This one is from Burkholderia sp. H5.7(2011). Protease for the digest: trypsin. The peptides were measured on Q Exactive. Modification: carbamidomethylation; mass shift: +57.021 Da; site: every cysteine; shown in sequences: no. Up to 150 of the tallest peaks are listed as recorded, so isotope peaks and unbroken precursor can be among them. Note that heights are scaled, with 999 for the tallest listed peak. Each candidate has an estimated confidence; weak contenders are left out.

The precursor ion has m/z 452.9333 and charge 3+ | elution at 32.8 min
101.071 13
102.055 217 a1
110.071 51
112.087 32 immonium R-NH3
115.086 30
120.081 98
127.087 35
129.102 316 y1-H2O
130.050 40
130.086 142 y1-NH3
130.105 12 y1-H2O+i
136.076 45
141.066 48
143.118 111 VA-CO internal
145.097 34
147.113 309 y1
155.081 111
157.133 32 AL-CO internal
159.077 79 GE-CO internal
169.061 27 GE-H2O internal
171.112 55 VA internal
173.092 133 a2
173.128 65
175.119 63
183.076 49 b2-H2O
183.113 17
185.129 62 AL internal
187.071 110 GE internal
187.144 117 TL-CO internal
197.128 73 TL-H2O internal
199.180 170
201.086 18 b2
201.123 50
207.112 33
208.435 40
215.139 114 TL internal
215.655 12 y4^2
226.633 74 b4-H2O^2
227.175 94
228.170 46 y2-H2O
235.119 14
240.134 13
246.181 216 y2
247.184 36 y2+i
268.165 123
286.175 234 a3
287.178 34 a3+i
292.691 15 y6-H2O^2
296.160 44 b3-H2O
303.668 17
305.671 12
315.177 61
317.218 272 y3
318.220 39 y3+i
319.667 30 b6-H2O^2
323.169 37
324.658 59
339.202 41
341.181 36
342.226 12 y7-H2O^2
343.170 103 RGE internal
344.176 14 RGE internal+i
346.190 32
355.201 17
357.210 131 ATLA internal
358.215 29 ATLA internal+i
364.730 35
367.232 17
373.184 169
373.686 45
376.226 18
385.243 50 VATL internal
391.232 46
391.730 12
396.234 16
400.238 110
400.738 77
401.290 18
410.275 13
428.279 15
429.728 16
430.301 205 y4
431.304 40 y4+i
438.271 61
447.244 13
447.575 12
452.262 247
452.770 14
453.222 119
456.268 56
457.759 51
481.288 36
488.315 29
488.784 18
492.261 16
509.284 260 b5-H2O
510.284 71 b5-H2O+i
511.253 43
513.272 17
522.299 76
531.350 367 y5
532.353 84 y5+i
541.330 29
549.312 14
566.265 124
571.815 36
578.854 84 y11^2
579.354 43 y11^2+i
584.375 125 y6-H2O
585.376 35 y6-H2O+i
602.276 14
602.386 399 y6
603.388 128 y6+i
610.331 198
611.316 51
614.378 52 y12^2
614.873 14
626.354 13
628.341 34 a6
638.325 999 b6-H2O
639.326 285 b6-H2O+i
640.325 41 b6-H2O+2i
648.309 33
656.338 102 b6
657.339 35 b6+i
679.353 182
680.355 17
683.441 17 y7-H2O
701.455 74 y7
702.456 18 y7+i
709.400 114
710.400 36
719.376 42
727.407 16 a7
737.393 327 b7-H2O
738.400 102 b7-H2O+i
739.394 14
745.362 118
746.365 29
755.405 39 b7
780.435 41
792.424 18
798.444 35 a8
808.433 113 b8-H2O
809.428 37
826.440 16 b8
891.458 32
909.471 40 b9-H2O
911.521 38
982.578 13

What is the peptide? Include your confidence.
EALRGEVATLAVK (0.99)

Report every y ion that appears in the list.
y1, y2, y3, y4, y5, y6, y7, y11 and y12.